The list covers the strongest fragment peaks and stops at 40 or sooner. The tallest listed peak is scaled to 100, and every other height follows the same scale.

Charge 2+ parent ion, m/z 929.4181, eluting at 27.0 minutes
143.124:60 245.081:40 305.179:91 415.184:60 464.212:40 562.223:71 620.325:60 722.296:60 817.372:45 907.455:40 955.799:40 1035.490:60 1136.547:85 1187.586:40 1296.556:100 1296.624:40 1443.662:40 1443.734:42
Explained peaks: y3 +ASK at 305.179; y6 +DTV at 620.325; y8 +TW at 907.455; y9 +Q at 1035.490; y10 +T at 1136.547; y11 +C(cam) at 1296.556; y12 +F at 1443.662; b4 at 415.184; b6 +FC(cam) at 722.296; a2 at 143.124; int ED at 245.081
Suggested sequence: AVEDFC(cam)TQTWDTVASK
P(correct): 0.90
Modified residues: carbamidomethylation on C6
Chemical formula: C80H120N20O29S
Calculated monoisotopic mass: 1856.8251 Da
Error: -1.8 ppm
Bonds covered: 7 of 15
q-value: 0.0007
Protein: Uncharacterized protein (X801_08069, A0A1S8WNX3)
Species: Opisthorchis viverrini
Stretches of unproven order: A1-D4, T9-W10, D11-V13, A14-K16

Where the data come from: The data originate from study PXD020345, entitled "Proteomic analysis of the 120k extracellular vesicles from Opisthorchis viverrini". The sample analysed here came from Opisthorchis viverrini. The study characterises the proteome of purified 120k extracellular vesicles secreted by adult Opisthorchis viverrini liver flukes. The vesicles were split by sequential extraction into surface peptides released by trypsin shaving, intravesicular cargo proteins and membrane proteins. Cargo and membrane proteins were each run on a gel and cut into five slices. Conditions of this sample: material: 120k extracellular vesicles from adult worm excretory/secretory products; medium: RPMI 1640 with 1% glucose; extract: intravesicular cargo proteins (sonication release); fraction: gel slice 2. Protease used: trypsin. Measured on TripleTOF 6600.